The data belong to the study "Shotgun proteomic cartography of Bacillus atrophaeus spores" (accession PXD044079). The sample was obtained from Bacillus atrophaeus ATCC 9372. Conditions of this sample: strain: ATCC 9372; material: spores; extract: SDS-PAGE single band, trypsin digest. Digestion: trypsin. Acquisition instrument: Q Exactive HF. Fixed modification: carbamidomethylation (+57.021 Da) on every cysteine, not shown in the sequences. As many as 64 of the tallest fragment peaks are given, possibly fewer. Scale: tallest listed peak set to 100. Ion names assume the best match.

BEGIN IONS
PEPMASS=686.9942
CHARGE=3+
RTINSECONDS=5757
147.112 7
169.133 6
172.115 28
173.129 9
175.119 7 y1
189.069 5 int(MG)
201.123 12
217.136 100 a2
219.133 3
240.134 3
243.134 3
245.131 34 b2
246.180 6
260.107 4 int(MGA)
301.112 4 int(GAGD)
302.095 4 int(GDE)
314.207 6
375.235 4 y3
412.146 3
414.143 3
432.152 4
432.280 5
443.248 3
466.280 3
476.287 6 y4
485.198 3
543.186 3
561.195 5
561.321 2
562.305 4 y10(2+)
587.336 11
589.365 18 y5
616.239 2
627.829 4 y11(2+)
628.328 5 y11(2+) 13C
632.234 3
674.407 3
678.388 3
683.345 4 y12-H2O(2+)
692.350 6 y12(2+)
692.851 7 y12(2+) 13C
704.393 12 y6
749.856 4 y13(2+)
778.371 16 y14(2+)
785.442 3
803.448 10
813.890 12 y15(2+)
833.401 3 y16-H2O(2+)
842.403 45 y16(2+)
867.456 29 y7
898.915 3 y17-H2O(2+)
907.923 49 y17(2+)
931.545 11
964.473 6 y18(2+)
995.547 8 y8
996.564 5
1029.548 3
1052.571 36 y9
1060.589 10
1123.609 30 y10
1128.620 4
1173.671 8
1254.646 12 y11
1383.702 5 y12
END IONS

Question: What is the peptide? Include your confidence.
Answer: MLMGAGDEMAGKYDLTSLR
Probability: 99%
Probable co-eluting peptide: SLLEKEIESVVK, 2+, precursor 687.40. Ions: y1 147.112, b2 201.123, y2 246.180, b3 314.207, y4 432.280, b4 443.248, y5 561.321, y6 674.407, y7 803.448, y8 931.545, b9 1029.548, y9 1060.589, b10 1128.620, y10 1173.671